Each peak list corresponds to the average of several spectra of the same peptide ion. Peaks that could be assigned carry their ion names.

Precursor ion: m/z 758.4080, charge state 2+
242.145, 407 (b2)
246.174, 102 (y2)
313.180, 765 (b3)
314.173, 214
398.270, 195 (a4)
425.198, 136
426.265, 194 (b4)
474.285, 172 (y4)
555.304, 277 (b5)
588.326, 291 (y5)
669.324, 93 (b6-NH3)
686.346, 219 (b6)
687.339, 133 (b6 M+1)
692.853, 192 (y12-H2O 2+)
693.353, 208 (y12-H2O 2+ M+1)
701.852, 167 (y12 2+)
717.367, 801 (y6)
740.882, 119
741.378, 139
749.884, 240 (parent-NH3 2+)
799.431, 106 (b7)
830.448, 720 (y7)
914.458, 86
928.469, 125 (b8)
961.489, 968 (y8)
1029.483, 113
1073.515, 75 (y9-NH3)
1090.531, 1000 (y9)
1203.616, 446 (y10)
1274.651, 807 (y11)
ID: LQALEMLENLDVK (99%)
Mods: none
Molecular formula: C66H114N16O22S
Cleavages seen: 10 of 12
Residues the ladder does not order: L10-D11, V12-K13

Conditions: Sample source (organism): Zea mays. Fragment ions were generated by CID.